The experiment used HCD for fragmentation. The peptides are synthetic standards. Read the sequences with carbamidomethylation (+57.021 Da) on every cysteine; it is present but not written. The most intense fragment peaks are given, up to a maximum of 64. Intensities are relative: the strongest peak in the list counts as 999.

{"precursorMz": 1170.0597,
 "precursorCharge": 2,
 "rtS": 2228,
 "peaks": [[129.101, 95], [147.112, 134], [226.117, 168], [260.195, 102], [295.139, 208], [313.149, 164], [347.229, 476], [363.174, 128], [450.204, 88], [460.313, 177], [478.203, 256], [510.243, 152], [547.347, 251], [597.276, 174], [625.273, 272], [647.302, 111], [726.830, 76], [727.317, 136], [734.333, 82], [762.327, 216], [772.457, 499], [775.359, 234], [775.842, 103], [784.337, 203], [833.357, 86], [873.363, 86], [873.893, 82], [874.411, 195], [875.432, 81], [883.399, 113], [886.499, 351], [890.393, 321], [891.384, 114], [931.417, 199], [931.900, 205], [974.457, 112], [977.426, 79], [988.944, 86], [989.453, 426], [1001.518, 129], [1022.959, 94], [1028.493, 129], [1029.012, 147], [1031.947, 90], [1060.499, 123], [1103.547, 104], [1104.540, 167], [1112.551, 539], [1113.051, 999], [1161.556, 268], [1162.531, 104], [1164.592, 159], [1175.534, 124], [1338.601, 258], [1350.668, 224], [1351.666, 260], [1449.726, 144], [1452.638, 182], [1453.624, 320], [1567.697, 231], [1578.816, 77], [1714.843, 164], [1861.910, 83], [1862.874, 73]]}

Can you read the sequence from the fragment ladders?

Neutral mass 2338.105 Da (precursor m/z 1170.0597, 2+).

y series, reading in from the C-terminus, initial value water plus a proton (19.018):
y1 147.112: +128.094 = K
y2 260.195: +113.083 = L/I
y3 347.229: +87.034 = S
y4 460.313: +113.084 = L/I
y5 547.347: +87.034 = S
y7 772.457: +225.110 = a gap consistent with P + Q
y8 886.499: +114.042 = N
y9 1001.518: +115.019 = D
y10 1164.592: +163.074 = Y
y11 1350.668: +186.076 = W
y12 1449.726: +99.058 = V
y14 1714.843: +265.117 = a gap consistent with H + Q
y15 1861.910: +147.067 = F
Between the last y ion and the whole peptide (MH+): 477.20 = a stretch that the mass alone does not identify

The b ions, taken from the N-terminus, build up from a proton (1.007):
b? 478.203: +477.196 = a stretch that the mass alone does not identify
b? 625.273: +147.070 = F
b? 762.327: +137.054 = H
b? 890.393: +128.066 = Q
b? 989.453: +99.060 = V
b? 1175.534: +186.081 = W
b? 1338.601: +163.067 = Y
b? 1453.624: +115.023 = D

Sequence with mass gaps: [gap 477.196]FHQVWYDN[gap 225.110]SLSLK. I and L are not distinguished.

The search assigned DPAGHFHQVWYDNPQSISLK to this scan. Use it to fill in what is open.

DPAGH weighs 477.197, for the gap of 477.196.
PQ weighs 225.111, for the gap of 225.110.
The whole peptide comes to 2338.113 Da, against 2338.105 measured.

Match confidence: 99%
Peak identities: 147.112 y1 +K, 260.195 y2 +L, 347.229 y3 +S, 460.313 y4 +I, 547.347 y5 +S, 772.457 y7 +PQ, 886.499 y8 +N, 1001.518 y9 +D, 1164.592 y10 +Y, 1350.668 y11 +W, 1449.726 y12 +V, 1714.843 y14 +HQ, 1861.910 y15 +F, 1028.493 y17(2+) +GH, 1112.551 y19(2+) +PA, 478.203 b5, 625.273 b6 +F, 762.327 b7 +H, 890.393 b8 +Q, 989.453 b9 +V, 1175.534 b10 +W, 1338.601 b11 +Y, 1453.624 b12 +D, 727.317 b12(2+), 1567.697 b13 +N, 784.337 b13(2+), 129.101 y1-H2O, 1103.547 y19-H2O(2+), 873.363 b8-NH3, 931.417 b16-H2O(2+), 931.900 b16-NH3(2+), 1031.947 b18-NH3(2+), 597.276 a6, 734.333 a7, 1161.556 precursor-NH3(2+), 226.117 int(PQ), 295.139 int(PQS-H2O), 313.149 int(PQS), 363.174 int(PAGH), 510.243 int(PAGHF), 647.302 int(PAGHFH), 1113.051 y19(2+)+i, 1351.666 y11+i